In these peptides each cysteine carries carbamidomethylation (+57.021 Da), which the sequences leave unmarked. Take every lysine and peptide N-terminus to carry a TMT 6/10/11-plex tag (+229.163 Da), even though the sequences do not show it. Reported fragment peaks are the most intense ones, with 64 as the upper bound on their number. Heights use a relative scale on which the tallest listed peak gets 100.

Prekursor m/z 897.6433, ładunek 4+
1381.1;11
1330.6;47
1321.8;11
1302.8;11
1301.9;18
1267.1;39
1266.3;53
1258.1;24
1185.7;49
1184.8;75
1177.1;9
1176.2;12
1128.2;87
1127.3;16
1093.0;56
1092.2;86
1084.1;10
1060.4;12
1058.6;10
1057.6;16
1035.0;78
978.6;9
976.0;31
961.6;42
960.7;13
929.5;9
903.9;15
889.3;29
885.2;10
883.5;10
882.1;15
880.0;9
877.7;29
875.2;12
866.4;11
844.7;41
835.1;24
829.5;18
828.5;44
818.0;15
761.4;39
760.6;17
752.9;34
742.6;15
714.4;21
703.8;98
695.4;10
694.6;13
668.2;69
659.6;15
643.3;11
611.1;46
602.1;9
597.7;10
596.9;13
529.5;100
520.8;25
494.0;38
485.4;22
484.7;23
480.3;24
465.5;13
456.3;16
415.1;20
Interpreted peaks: y12++ (752.9); y14++ +DE (875.2); y18++ (1092.2); y20++ +NA (1184.8); y21++ +Y (1266.3); y21+++ (844.7); y22++ +A (1301.9); b2+ +LH (480.3); b3+ +Y (643.3); b4+ +A (714.4); b6+ +NT (929.5); b6++ (465.5); b7++ +G (494.0); b8+ +A (1057.6); b8++ (529.5); b9++ +Y (611.1); b10++ +N (668.2); b11++ +A (703.8); y7+ or b5+ (828.5); b8+ iso1 (1058.6)
Hits:
1. LHYANTGAYNADFDGDEM(+15.99)NMHFPQNENAR 55%
2. LHYANTGAYNADFDGDEMNM(+15.99)HFPQNENAR 45%
Organism: Saccharomyces cerevisiae
Precursor neutral mass: 3586.544 Da

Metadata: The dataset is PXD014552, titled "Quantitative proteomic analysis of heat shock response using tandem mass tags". Sample: Saccharomyces cerevisiae. Recorded for this sample: run type: fraction series; method: TMT 2-plex, multinotch SPS-MS3, Orbitrap Fusion; fraction: super-fraction 10. Fragment m/z values are accurate only to about 0.5.